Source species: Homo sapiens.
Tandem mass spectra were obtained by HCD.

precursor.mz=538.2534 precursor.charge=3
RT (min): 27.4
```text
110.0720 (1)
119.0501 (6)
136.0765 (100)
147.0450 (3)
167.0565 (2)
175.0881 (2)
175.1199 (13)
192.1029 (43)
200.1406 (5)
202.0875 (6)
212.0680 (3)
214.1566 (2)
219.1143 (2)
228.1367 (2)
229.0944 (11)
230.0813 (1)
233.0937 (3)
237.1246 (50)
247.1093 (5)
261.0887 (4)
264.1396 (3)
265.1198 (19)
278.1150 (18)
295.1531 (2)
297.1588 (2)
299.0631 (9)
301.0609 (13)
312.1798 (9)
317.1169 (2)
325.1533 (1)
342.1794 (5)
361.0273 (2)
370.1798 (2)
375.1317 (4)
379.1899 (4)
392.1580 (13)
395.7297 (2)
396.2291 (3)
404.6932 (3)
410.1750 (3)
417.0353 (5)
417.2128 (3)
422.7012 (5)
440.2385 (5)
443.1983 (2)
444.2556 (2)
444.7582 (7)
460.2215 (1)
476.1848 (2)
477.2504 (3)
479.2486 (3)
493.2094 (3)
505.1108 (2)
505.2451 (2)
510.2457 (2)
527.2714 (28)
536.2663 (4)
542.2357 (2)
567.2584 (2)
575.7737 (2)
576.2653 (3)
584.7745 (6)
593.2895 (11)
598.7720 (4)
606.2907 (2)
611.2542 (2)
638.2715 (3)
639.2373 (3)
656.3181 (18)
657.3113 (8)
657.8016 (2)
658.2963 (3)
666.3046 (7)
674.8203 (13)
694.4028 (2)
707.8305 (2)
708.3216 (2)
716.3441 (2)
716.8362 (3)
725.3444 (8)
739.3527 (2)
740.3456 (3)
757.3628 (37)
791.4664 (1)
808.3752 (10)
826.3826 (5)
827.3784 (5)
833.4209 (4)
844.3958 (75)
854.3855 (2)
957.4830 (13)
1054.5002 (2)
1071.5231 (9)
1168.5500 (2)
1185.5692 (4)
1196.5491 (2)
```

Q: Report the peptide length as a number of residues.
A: The peptide is 13 residues long.

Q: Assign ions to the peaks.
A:
136.0765	immonium Y
844.3958	y7
237.1246	a2
757.3628	y6
527.2714	y4
265.1198	b2
656.3181	y5
278.1150	int YN
674.8203	y11++
957.4830	y8
175.1199	y1
392.1580	int YNN
229.0944	int NN
593.2895	y10++
1071.5231	y9
312.1798	y2
725.3444	y12++
666.3046	y11-NH3++
584.7745	y10-NH3++
342.1794	int NNL
422.7012	y7++
247.1093	b2-H2O
200.1406	int NL-CO
826.3826	y7-H2O
440.2385	y3
536.2663	y9++
1185.5692	y10
379.1899	y6++
479.2486	y8++
716.8362	y12-NH3++
493.2094	int TYNN
410.1750	b3-H2O
264.1396	y4++
505.2451	int YNNL
739.3527	y6-H2O
716.3441	y12-H2O++
228.1367	int NL
1054.5002	y9-NH3
1168.5500	y10-NH3
295.1531	y2-NH3
370.1798	y6-H2O++
510.2457	y4-NH3
110.0720	immonium H

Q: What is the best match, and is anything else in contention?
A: YTYNNLSTESQHR
Estimated confidence: 0.99
Alternatives: none in contention

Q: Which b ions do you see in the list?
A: b2.

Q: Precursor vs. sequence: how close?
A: The calculated m/z is 538.2499, so the error is +6.6 ppm.

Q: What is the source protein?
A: Sodium/hydrogen exchanger 6 (SLC9A6, Q92581), residues 397 to 409.

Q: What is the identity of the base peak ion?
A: The peak at m/z 136.0765 is assigned to immonium Y, which represents the immonium ion of tyrosine.